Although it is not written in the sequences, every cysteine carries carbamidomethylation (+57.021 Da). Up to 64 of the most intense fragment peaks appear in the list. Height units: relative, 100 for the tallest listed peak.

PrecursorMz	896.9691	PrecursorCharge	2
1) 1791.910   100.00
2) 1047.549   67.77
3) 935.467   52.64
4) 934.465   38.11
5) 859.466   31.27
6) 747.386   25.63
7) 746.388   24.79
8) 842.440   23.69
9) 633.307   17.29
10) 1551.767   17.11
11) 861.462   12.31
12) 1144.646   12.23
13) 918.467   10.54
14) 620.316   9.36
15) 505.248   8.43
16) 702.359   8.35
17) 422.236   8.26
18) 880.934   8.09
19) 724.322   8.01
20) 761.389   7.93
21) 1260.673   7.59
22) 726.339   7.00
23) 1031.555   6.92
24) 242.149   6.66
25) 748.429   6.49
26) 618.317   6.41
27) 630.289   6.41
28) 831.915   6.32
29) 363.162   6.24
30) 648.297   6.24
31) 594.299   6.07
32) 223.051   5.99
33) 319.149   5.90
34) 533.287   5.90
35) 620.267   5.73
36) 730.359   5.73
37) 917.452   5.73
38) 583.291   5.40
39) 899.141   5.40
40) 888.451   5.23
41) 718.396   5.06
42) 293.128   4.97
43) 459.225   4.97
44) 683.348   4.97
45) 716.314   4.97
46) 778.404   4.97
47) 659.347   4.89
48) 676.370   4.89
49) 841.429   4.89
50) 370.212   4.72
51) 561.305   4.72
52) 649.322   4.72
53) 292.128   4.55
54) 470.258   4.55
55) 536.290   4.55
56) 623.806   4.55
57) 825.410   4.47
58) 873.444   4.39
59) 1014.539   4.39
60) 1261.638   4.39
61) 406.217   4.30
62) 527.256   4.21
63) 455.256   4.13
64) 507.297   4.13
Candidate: IQYQNVLPINSDFNK
Confidence: strong
Alternative assignments: nothing close
Chemical formula: C81H125N21O25
Share of listed intensity explained: 36%
Measured neutral mass: 1791.924 Da
Residues the ladder does not order: I1-Q2, Y3-Q4, N5-V6, P8-I9, N10-K15
Annotation:
1) 1791.910   100.00 ?
2) 1047.549   67.77 y9
3) 935.467   52.64 ?
4) 934.465   38.11 y8
5) 859.466   31.27 b7
6) 747.386   25.63 ?
7) 746.388   24.79 b6
8) 842.440   23.69 b7-NH3
9) 633.307   17.29 ?
10) 1551.767   17.11 y13
11) 861.462   12.31 ?
12) 1144.646   12.23 ?
13) 918.467   10.54 ?
14) 620.316   9.36 ?
15) 505.248   8.43 y4-H2O
16) 702.359   8.35 ?
17) 422.236   8.26 ?
18) 880.934   8.09 ?
19) 724.322   8.01 y6
20) 761.389   7.93 ?
21) 1260.673   7.59 y11
22) 726.339   7.00 ?
23) 1031.555   6.92 ?
24) 242.149   6.66 b2
25) 748.429   6.49 ?
26) 618.317   6.41 ?
27) 630.289   6.41 b5-NH3
28) 831.915   6.32 y14-NH3(2+)
29) 363.162   6.24 ?
30) 648.297   6.24 ?
31) 594.299   6.07 ?
32) 223.051   5.99 ?
33) 319.149   5.90 ?
34) 533.287   5.90 ?
35) 620.267   5.73 ?
36) 730.359   5.73 ?
37) 917.452   5.73 y8-NH3
38) 583.291   5.40 ?
39) 899.141   5.40 ?
40) 888.451   5.23 parent-NH3(2+)
41) 718.396   5.06 ?
42) 293.128   4.97 ?
43) 459.225   4.97 y8-NH3(2+)
44) 683.348   4.97 ?
45) 716.314   4.97 ?
46) 778.404   4.97 ?
47) 659.347   4.89 ?
48) 676.370   4.89 ?
49) 841.429   4.89 ?
50) 370.212   4.72 ?
51) 561.305   4.72 ?
52) 649.322   4.72 ?
53) 292.128   4.55 ?
54) 470.258   4.55 ?
55) 536.290   4.55 ?
56) 623.806   4.55 ?
57) 825.410   4.47 ?
58) 873.444   4.39 ?
59) 1014.539   4.39 ?
60) 1261.638   4.39 ?
61) 406.217   4.30 ?
62) 527.256   4.21 ?
63) 455.256   4.13 ?
64) 507.297   4.13 ?

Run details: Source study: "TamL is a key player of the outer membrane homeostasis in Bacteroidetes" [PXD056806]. Taxonomy: Flavobacterium johnsoniae. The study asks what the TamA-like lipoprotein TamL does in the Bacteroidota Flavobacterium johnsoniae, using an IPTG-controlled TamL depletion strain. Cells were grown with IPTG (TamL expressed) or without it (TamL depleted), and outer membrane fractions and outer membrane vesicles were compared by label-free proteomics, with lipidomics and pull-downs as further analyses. Enzyme: trypsin. Data were collected on timsTOF Pro.